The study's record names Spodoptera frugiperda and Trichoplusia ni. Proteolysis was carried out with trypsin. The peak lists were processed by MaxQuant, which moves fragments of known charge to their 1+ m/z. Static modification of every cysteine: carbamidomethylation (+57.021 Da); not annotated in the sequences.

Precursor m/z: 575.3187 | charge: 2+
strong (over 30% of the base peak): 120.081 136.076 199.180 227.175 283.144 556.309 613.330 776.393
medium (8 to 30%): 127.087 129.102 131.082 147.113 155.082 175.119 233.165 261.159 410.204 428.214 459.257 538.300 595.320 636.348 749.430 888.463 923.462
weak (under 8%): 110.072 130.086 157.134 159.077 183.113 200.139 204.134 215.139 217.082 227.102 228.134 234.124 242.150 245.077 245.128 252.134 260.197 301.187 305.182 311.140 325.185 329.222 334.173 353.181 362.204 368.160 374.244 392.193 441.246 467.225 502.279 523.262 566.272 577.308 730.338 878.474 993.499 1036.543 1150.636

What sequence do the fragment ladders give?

Precursor at m/z 575.3187 and 2+, hence neutral mass 1148.623 Da.

y series, read from the C-terminus, starting from water plus a proton (19.018):
y1 147.113: +128.095 = K
y2 204.134: +57.021 = G
y3 305.182: +101.048 = T
y4 362.204: +57.022 = G
y5 459.257: +97.053 = P
y6 556.309: +97.052 = P
y7 613.330: +57.021 = G
y8 776.393: +163.063 = Y
y9 923.462: +147.069 = F
y10 1036.543: +113.081 = L/I
Intact peptide (MH+) less the final y ion: 113.09 = L/I

b ladder as read from the N-terminus, with a proton (1.007) as the base:
b2 227.175: +226.168 = perhaps L/I + L/I
b3 374.244: +147.069 = F

The match is LLFYGPPGTGK (calculated mass 1148.623 Da). The mass differences alone cannot distinguish L from I.

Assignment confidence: 99%
Assigned peaks: 120.08: imm F, 127.09: int(GP-CO), 129.10: y1-H2O, 130.09: y1-NH3, 131.08: int(GT-CO), 136.08: imm Y, 147.11: y1, 155.08: int(GP), 159.08: int(GT), 199.18: a2, 204.13: y2, 227.18: b2, 233.17: int(LF-CO), 252.13: int(GPP), 261.16: int(LF), 283.14: int(FY-CO), 305.18: y3, 311.14: int(FY), 353.18: int(PPGT), 362.20: y4, 368.16: int(FYG), 374.24: b3, 410.20: int(PPGTG), 441.25: y5-H2O, 459.26: y5, 538.30: y6-H2O, 556.31: y6, 595.32: y7-H2O, 613.33: y7, 776.39: y8, 923.46: y9, 1036.54: y10